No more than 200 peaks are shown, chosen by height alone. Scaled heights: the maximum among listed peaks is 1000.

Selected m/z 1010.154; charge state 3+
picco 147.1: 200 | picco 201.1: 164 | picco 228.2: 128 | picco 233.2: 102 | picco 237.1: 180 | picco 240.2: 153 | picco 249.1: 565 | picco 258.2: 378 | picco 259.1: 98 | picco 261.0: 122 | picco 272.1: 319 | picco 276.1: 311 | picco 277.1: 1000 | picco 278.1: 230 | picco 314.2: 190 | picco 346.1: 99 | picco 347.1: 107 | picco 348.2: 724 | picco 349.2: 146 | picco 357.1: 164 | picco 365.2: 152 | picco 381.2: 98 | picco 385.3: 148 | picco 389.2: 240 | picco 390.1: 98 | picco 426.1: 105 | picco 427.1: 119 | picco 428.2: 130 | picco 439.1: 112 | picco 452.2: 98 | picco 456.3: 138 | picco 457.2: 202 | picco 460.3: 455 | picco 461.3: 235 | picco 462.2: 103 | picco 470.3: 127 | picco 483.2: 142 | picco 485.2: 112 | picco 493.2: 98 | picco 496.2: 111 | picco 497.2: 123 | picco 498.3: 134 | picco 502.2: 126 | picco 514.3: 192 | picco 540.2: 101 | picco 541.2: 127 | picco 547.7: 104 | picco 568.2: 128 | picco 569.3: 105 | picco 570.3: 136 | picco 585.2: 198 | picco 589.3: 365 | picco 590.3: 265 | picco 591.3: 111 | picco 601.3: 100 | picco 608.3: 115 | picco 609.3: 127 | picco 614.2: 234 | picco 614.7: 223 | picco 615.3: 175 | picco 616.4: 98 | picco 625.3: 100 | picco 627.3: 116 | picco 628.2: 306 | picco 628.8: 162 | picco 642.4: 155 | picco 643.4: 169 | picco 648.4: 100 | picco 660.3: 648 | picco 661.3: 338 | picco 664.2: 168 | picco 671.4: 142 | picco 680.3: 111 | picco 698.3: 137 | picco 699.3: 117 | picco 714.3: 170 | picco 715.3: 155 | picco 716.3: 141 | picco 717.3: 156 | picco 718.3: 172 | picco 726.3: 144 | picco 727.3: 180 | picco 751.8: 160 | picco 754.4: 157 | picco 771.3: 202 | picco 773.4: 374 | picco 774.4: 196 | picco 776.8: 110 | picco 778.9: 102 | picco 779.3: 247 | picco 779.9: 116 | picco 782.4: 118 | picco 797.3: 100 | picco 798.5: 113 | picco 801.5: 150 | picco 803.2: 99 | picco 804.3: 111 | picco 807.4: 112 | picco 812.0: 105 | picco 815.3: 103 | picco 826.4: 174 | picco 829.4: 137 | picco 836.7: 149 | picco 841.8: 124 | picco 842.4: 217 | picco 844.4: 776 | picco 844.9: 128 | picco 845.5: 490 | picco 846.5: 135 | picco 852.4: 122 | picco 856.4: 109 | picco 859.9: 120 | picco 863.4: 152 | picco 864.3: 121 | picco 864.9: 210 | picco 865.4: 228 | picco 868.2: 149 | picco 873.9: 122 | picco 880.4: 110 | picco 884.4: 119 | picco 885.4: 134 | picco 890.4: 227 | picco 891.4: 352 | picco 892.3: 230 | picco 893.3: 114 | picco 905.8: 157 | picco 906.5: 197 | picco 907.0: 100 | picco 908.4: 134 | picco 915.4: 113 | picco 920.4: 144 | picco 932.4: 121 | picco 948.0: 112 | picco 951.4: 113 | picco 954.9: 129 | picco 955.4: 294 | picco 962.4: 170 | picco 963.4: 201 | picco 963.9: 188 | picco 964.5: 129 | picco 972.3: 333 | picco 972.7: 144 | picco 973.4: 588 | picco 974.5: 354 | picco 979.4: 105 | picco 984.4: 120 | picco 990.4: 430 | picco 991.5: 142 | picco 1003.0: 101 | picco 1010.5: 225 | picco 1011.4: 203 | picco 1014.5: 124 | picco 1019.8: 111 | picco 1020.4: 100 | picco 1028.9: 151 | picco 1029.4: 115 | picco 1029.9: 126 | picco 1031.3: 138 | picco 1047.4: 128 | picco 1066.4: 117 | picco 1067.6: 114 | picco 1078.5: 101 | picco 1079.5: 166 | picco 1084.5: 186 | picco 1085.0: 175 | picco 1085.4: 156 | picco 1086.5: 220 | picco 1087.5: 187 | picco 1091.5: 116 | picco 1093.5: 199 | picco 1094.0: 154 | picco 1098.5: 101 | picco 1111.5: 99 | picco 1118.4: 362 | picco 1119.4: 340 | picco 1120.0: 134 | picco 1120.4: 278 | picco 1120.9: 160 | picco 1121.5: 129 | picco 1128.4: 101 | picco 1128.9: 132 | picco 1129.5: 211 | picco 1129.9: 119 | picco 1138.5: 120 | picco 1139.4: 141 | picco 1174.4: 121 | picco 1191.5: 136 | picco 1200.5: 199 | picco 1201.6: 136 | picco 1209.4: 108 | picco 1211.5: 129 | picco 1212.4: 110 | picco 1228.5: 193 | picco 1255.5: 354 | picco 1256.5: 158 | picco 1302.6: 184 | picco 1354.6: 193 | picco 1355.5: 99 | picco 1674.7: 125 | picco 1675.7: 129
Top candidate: FEAYGWHVQHVSDGNTNLEAIAEAIEK (very strong, 99%)
Elemental formula: C135H198N36O44
Theoretical neutral mass: 3027.4363 Da
Share of listed intensity explained: 34%
Cleavages seen: 22 of 26
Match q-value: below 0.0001
Protein match: Transketolase (Tery_0450, Q119B5)
Protein positions: 211-237
Order taken from the database: F1-E2, Y4-G5, S12-D13, N15-T16
What each peak is:
277.1 b2+
844.4 y8+
348.2 b3+
660.3 y6+
973.4 y9+
249.1 a2+
460.3 y4+
990.4 b8+
258.2 y2-H2O+
773.4 y7+
589.3 y5+
1118.4 b9+
974.5 y9+ isotope
1255.5 b10+
891.4 b7+
661.3 y6+ isotope
972.3 b17++
276.1 y2+
628.2 b10++
389.2 y3+
892.3 b7+ isotope
1086.5 y10+
147.1 y1+
1200.5 y11+
774.4 y7+ isotope
1354.6 b11+
1087.5 y10+ isotope
826.4 y8-H2O+
1256.5 b10+ isotope
754.4 b6+
991.5 b8+ isotope
1201.6 y11+ isotope
1675.7 y16+ isotope
568.2 b5+
1674.7 y16+
807.4 b14++
778.9 b13++
1355.5 b11+ isotope

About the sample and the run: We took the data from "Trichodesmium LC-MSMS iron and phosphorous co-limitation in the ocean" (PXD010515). Source organism: Trichodesmium erythraeum IMS101. Recorded for this sample: strain: IMS101. Proteins were subjected to digestion with trypsin. The instrument used was Orbitrap Fusion. The fragment scans are low resolution (about ±0.5 m/z).